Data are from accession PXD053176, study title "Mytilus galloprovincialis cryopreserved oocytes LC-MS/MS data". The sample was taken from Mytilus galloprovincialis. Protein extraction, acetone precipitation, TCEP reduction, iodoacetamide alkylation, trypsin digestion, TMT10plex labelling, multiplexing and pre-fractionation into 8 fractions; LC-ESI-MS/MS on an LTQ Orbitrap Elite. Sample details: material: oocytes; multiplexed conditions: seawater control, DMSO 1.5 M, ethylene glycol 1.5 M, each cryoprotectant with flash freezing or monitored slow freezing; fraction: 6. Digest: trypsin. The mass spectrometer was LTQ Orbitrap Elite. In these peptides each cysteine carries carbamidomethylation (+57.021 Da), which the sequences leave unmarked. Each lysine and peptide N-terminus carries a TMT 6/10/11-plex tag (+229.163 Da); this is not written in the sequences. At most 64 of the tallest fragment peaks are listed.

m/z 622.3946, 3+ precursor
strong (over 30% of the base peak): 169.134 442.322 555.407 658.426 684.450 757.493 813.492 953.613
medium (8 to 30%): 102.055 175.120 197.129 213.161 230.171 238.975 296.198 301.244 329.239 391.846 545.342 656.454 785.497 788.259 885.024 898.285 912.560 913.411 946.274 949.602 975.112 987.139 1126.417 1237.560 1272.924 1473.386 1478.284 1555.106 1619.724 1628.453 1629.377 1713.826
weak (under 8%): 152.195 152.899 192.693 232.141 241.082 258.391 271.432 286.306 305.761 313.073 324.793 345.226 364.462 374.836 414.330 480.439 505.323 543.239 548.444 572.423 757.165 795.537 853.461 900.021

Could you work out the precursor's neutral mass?
1864.162 Da = 3 × (m/z − 1.00728).

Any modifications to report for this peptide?
Nope.

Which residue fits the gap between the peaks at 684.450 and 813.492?
Observed difference: 129.042. Matching residue: glutamate (E). Residue mass: 129.043.

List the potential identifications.
VIIEEVPVVLVTLGR
Reliability: 99%

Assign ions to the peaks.
| m/z | ion |
|---|---|
| 175.12 | y1+ |
| 232.14 | y2+ |
| 345.23 | y3+ |
| 545.34 | y5+ |
| 658.43 | y6+ |
| 757.49 | y7+ |
| 953.61 | y9+ |
| 329.24 | b1+ |
| 442.32 | b2+ |
| 555.41 | b3+ |
| 684.45 | b4+ |
| 813.49 | b5+ |
| 912.56 | b6+ |
| 301.24 | a1+ |
| 414.33 | a2+ |
| 656.45 | a4+ |
| 785.50 | a5+ |
| 169.13 | int VP-CO |
| 197.13 | int VP |
| 213.16 | int VL |
| 296.20 | int VPV |
| 102.06 | imm(E) |
| 230.17 | intact tag |

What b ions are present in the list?
b1, b2, b3, b4, b5 and b6.